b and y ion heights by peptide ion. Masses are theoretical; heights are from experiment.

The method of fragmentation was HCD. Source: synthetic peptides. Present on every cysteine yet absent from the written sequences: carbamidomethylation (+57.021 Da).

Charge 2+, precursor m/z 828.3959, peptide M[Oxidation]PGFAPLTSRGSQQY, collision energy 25
182.081;10 [y1] 245.095;230 [b2] 302.117;70 [b3] 310.140;50 [y2] 438.198;10 [y3] 449.185;240 [b4]
520.222;629 [b5] 568.788;160 [y10++] 604.307;40 [y11++] 673.830;20 [b13++] 706.352;60 [y13++] 730.359;30 [b7]
737.859;170 [b14++] 738.353;120 [y6] 754.878;120 [y14++] 825.385;70 [y7] 831.407;10 [b8] 926.433;100 [y8]
1039.517;30 [y9] 1074.540;20 [b10] 1136.569;999 [y10] 1207.607;320 [y11] 1218.594;10 [b12] 1346.652;20 [b13]
1354.675;90 [y12] 1411.696;80 [y13] 1508.749;20 [y14]

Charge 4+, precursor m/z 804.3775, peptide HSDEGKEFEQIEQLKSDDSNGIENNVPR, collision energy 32
175.119;100 [y1] 186.124;40 [y3++] 225.098;250 [b2] 272.172;619 [y2] 300.167;20 [y5++] 340.125;110 [b3]
364.688;20 [y6++] 371.240;120 [y3] 392.167;60 [b7++] 421.230;20 [y7++] 465.701;60 [b8++] 469.168;100 [b4]
485.283;160 [y4] 526.189;70 [b5] 530.223;60 [b9++] 594.252;120 [b10++] 599.326;440 [y5] 629.302;40 [b16+++]
650.794;140 [b11++] 654.284;80 [b6] 667.645;50 [b17+++] 705.987;60 [b18+++] 715.315;100 [b12++] 719.357;20 [y19+++]
728.369;999 [y6] 734.998;10 [b19+++] 772.869;60 [y14++] 773.012;20 [b20+++] 779.344;160 [b13++] 783.327;50 [b7]
792.019;40 [b21+++] 829.411;40 [y15++] 835.886;120 [b14++] 841.453;130 [y7] 872.728;10 [b23+++] 893.440;30 [y16++]
898.474;310 [y8] 910.742;20 [b24+++] 930.395;50 [b8] 943.450;40 [b16++] 957.961;70 [y17++] 997.471;30 [y26+++]
1000.963;20 [b17++] 1012.517;70 [y9] 1014.503;80 [y18++] 1026.481;40 [y27+++] 1058.477;40 [b18++] 1059.438;70 [b9]
1078.533;40 [y19++] 1099.549;90 [y10] 1101.993;30 [b19++] 1143.054;20 [y20++] 1159.014;20 [b20++] 1187.525;110 [b21++]
1214.576;40 [y11] 1216.588;30 [y21++] 1281.109;10 [y22++] 1300.580;30 [b11] 1329.603;30 [y12] 1416.635;80 [y13]
1429.623;20 [b12] 1544.730;30 [y14] 1670.766;10 [b14]

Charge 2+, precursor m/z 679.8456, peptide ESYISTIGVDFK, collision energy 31
147.113;30 [y1] 217.082;110 [b2] 294.181;190 [y2] 380.145;220 [b3] 409.208;180 [y3] 493.229;30 [b4]
508.277;50 [y4] 565.298;350 [y5] 678.382;180 [y6] 779.430;260 [y7] 866.462;999 [y8] 979.546;290 [y9]
1142.609;80 [y10] 1229.641;30 [y11]

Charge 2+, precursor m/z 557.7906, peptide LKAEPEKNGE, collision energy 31
148.060;20 [y1] 205.082;50 [y2] 242.186;430 [b2] 313.223;120 [b3] 319.125;40 [y3] 442.266;220 [b4]
447.220;130 [y4] 455.753;30 [b8++] 484.264;50 [b9++] 501.249;470 [y9++] 576.262;20 [y5] 668.361;30 [b6]
673.315;999 [y6] 796.456;50 [b7] 802.358;150 [y7] 873.395;799 [y8] 910.499;20 [b8]